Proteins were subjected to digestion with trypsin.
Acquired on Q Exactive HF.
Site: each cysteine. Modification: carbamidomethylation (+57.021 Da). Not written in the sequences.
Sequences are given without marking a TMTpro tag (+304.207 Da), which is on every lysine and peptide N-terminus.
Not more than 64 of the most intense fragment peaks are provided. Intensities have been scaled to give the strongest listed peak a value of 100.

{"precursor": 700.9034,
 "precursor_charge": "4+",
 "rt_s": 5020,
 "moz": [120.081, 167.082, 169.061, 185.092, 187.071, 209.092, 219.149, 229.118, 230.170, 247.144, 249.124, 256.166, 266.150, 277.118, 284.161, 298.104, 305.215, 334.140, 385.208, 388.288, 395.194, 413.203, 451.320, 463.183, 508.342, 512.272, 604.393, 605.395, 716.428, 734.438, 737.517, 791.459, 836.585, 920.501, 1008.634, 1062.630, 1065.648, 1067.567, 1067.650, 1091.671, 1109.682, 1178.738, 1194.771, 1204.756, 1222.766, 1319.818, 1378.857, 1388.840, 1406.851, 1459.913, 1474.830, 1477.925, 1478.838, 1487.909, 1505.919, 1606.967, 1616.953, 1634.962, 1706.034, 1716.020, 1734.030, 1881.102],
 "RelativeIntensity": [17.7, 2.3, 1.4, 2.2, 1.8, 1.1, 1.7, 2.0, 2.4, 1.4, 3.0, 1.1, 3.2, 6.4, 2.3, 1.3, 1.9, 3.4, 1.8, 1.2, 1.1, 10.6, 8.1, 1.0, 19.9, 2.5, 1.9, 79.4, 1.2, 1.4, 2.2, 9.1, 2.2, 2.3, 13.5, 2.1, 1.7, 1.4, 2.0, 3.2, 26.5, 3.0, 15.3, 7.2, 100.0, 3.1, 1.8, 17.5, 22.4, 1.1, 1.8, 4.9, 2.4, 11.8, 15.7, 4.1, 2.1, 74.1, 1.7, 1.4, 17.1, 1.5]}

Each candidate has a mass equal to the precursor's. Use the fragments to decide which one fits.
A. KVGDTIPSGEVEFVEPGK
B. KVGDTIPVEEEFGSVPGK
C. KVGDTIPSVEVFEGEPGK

Chosen: C (KVGDTIPSVEVFEGEPGK).

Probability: 99%
Peak annotations:
F immonium 120.081
int PS-H2O 167.082
int EG-H2O 169.061
int PS 185.092
int EG 187.071
int VF-CO 219.149
int VE 229.118
int VF 247.144
int FE-CO 249.124
int PSV-H2O 266.150
int FE 277.118
int PSV 284.161
cleaved tag 305.215
int FEG 334.140
int PSVE 413.203
y1+ 451.320
int FEGE 463.183
y2+ 508.342
int PSVEV 512.272
y3+ 605.395
y4-H2O+ 716.428
y4+ 734.438
b1+ 737.517
y5+ 791.459
b2+ 836.585
y6+ 920.501
b4+ 1008.634
y7+ 1067.567
b5-H2O+ 1091.671
b5+ 1109.682
a6+ 1194.771
b6-H2O+ 1204.756
b6+ 1222.766
b7+ 1319.818
a8+ 1378.857
b8-H2O+ 1388.840
b8+ 1406.851
a9+ 1477.925
b9-H2O+ 1487.909
b9+ 1505.919
a10+ 1606.967
b10-H2O+ 1616.953
b10+ 1634.962
a11+ 1706.034
b11-H2O+ 1716.020
b11+ 1734.030
b12+ 1881.102